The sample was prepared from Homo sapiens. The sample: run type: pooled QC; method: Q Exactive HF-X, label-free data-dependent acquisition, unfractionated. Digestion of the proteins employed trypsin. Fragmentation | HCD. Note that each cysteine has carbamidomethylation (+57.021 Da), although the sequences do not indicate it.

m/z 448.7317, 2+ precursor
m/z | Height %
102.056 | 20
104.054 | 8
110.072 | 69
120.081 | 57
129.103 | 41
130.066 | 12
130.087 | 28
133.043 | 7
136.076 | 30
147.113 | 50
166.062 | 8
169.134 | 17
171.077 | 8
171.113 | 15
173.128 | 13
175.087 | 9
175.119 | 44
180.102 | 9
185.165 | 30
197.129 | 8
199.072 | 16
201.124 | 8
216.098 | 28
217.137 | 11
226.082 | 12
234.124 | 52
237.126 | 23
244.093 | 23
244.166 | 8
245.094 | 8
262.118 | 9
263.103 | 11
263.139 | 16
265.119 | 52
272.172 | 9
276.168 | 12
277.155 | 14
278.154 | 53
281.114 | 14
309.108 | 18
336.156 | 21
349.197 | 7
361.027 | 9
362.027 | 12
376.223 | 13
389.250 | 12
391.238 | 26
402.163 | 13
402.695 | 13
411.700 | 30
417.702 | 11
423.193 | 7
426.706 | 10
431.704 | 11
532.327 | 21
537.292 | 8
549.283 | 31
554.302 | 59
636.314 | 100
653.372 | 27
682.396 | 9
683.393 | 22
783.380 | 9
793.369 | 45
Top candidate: NEVYLMK, probability 0.95
Formula: C40H65N9O12S
Calculated monoisotopic mass: 895.4473 Da
Error: +1.7 ppm
Explained intensity: 30%
Protein: Coiled-coil domain-containing protein 141 (CCDC141, Q6ZP82)
Protein's organism: Homo sapiens
Marked peaks:
ion	m/z
imm. E	102.056
imm. M	104.054
y1-H2O	129.103
y1-NH3	130.087
imm. Y	136.076
y1	147.113
a2	216.098
b2-H2O	226.082
b2	244.093
y2	278.154
int. VYL	376.223
y3	391.238
y4	554.302
y5	653.372